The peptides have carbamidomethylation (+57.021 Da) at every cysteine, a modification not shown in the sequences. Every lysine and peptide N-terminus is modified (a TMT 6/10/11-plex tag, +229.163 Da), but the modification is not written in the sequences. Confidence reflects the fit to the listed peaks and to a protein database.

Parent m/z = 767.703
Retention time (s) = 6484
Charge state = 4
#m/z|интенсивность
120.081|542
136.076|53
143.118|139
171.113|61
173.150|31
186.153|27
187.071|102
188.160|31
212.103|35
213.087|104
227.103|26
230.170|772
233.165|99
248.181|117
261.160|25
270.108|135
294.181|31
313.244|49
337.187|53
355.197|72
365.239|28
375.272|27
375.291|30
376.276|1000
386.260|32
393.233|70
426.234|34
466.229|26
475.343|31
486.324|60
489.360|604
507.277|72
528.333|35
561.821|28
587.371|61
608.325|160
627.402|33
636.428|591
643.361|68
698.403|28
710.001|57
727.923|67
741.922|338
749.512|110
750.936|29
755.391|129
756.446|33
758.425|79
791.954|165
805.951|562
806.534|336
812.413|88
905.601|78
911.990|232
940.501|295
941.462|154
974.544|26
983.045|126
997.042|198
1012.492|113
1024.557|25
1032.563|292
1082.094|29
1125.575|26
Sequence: YNTFGEALKQPDGIAVVGIFLK
ID confidence: secure
Modified residues: only the fixed ones
Molecular formula: C136[13C]12H234N29[15N]3O37
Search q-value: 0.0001
Protein match: Carbonic anhydrase 3 (Ca3, P16015)
Position in protein: 127-148
Organism: Mus musculus
Observed mass: 3066.783 Da
Residues whose order the peaks leave open: P11-D12
Identified fragments: y1 (376.276); y2 (489.360); y3 (636.428); y4 (749.512); y5 (806.534); y6 (905.601); b1 (393.233); b2 (507.277); b3 (608.325); b4 (755.391); b5 (812.413); b6 (941.462); b7 (1012.492); b8 (1125.575); b9²⁺ (741.922); b10²⁺ (805.951); b12²⁺ (911.990); b13²⁺ (940.501); b14²⁺ (997.042); b15²⁺ (1032.563); b16²⁺ (1082.094); a1 (365.239); int(GI-CO) (143.118); int(GI) (171.113); int(GE) (187.071); int(PD) (213.087); int(IF-CO) (233.165); int(IF) (261.160); int(PDG) (270.108); int(KQ) (486.324); int(KQPD) (698.403); immonium F (120.081); immonium Y (136.076); tag ion (230.170)

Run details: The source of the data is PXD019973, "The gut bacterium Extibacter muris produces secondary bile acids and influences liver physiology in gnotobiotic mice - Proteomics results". Sample origin: Mus musculus. The sample: material: liver. Proteins were digested with trypsin. What were the spectra measured on? Q Exactive HF.